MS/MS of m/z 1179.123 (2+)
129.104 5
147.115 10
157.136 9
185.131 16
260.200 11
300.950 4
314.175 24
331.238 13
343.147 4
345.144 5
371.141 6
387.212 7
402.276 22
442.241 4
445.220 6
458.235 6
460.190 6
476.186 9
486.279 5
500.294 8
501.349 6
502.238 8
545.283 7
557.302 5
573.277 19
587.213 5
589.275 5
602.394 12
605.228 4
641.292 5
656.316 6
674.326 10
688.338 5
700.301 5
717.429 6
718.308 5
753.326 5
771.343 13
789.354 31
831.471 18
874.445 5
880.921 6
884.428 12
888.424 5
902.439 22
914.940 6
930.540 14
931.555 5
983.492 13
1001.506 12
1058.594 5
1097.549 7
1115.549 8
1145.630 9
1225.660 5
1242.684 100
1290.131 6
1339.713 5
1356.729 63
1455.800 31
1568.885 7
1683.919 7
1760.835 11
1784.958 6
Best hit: ALEMGATDIVNPSQVNDTVAAIK (confident)
Elemental formula: C100H169N27O36S
Theoretical neutral mass: 2356.1944 Da
Cleavages seen: 21 of 22
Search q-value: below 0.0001
From protein: 2,3-butanediol dehydrogenase (KII88_05910, A0AB35G017)
Precursor neutral mass: 2356.231 Da
Annotation: 147.12 y1+ +K | 260.20 y2+ +I | 331.24 y3+ +A | 402.28 y4+ +A | 501.35 y5+ +V | 602.39 y6+ +T | 717.43 y7+ +D | 831.47 y8+ +N | 930.54 y9+ +V | 1058.59 y10+ +Q | 1145.63 y11+ +S | 1242.68 y12+ +P | 1356.73 y13+ +N | 1455.80 y14+ +V | 1568.89 y15+ +I | 1683.92 y16+ +D | 1784.96 y17+ +T | 185.13 b2+ +AL | 314.18 b3+ +E | 445.22 b4+ +M | 502.24 b5+ +G | 573.28 b6+ +A | 674.33 b7+ +T | 789.35 b8+ +D | 902.44 b9+ +I | 1001.51 b10+ +V | 1115.55 b11+ +N | 129.10 y1-H2O+ | 1225.66 y12-NH3+ | 1339.71 y13-NH3+ | 656.32 b7-H2O+ | 771.34 b8-H2O+ | 884.43 b9-H2O+ | 983.49 b10-H2O+ | 1097.55 b11-H2O+ | 157.14 a2+ | 545.28 a6+ | 874.45 a9+ | 345.14 GATD internal | 641.29 PSQVND internal

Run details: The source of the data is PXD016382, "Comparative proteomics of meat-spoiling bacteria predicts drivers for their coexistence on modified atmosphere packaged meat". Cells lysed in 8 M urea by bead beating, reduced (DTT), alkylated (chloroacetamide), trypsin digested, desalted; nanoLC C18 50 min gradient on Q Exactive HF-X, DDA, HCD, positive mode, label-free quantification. Experimental condition: material: bacterial cells; medium: meat simulation medium; time: exponential growth phase. The digestion used trypsin. Tandem mass spectra were obtained on Q Exactive HF-X by means of HCD fragmentation.